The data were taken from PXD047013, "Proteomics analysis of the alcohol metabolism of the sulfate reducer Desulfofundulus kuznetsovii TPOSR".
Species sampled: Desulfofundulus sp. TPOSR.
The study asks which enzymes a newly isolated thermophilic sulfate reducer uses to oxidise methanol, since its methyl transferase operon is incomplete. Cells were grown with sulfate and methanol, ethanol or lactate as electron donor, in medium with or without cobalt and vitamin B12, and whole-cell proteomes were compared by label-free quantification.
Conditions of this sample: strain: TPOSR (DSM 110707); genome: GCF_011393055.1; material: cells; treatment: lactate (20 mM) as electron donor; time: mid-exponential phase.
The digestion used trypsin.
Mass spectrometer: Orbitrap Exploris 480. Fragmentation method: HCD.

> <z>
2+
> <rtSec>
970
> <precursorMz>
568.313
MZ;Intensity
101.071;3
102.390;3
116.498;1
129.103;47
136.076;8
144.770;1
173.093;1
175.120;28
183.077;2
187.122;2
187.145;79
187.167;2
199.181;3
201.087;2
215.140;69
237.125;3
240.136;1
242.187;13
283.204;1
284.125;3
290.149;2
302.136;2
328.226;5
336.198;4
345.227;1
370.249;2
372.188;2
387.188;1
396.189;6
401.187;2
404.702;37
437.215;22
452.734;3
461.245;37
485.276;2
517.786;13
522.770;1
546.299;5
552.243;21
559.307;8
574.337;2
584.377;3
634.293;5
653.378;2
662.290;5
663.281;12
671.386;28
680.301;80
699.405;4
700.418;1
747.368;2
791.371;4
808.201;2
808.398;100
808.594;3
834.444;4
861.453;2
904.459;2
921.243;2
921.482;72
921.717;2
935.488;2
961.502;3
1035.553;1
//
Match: TLIKQDFDR
Estimated confidence: 0.99
Other candidates: none
Modified residues: none
Formula: C50H82N14O16
Intensity explained: 81%
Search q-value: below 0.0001
Identified fragments: Imm-Q = 101.071, y1 = 175.120, a2 = 187.145, b2 = 215.140, internal-IK = 242.187, y2 = 290.149, b3 = 328.226, internal-IKQ = 370.249, internal-KQD = 372.188, y6-NH3++ = 396.189, y6++ = 404.702, y3 = 437.215, y7-NH3++ = 452.734, y7++ = 461.245, internal-IKQD = 485.276, y8++ = 517.786, y4 = 552.243, parent-H2O++ = 559.307, b5 = 584.377, y5-H2O = 662.290, y5-NH3 = 663.281, y5 = 680.301, b6 = 699.405, y6-NH3 = 791.371, y6 = 808.398, y7-NH3 = 904.459, y7 = 921.482, b8 = 961.502
Likely co-fragmented peptide: EATYPTQGLR (2+, m/z 568.29): b2 = 201.087, b3 = 302.136, y3 = 345.227, y6 = 671.386, y7 = 834.444